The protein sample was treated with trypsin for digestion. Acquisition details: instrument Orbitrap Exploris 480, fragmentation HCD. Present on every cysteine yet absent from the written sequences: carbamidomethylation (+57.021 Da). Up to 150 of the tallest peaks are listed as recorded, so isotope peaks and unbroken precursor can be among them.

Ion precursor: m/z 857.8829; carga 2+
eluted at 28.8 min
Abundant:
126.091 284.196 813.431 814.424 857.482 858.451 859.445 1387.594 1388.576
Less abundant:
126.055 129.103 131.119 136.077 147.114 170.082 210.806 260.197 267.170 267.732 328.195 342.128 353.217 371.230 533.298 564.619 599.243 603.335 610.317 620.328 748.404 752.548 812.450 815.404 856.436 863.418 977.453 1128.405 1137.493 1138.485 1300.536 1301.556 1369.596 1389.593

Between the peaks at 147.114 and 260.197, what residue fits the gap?
The interval measures 113.083 and matches leucine or isoleucine (L/I), residue mass 113.084.

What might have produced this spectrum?
1. LK[Malonyl]SYCNDQSTGDIK - 99%

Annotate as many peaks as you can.
147.114 y1, 260.197 y2, 533.298 y5, 620.328 y6, 863.418 y8, 977.453 y9, 1137.493 y10, 1387.594 y12, 328.195 b2, 129.103 y1-18, 1369.596 y12-18, 136.077 imm(Y)

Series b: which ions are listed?
b2.

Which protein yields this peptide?
Hypoxanthine-guanine phosphoribosyltransferase (Hprt1, P00493), residues 102 to 115.

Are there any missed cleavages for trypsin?
No missed sites.